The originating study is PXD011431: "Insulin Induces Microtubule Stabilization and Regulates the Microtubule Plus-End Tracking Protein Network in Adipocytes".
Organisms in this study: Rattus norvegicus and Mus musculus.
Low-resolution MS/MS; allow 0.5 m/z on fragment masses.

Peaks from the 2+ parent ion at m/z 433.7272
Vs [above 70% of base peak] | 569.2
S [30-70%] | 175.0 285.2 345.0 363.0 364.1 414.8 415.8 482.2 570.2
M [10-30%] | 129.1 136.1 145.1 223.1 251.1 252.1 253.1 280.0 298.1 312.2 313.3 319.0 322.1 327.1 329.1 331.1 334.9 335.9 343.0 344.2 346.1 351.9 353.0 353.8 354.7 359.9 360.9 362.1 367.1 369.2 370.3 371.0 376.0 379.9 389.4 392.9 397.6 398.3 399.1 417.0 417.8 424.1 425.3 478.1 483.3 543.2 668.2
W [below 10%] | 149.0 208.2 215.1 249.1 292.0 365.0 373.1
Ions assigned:
ion	m/z
y1+	175.0
y2+	312.2
y4+	482.2
y5+	569.2
y5++	285.2
y6+	668.2
b3+	298.1
b3-H2O+	280.0
b4-H2O+	367.1
b5-H2O+	424.1
y4+ 13C	483.3
y5+ 13C	570.2
Likeliest peptide: (-nh3)-QSVSGLHR
Est. probability: 99%
PTMs: ammonia loss on the N-terminus
Formula: C36H59N13O12
Monoisotopic mass: 865.4406 Da
Explained intensity: 30%
Cleavages seen: 5 of 7
Precursor neutral mass: 865.440 Da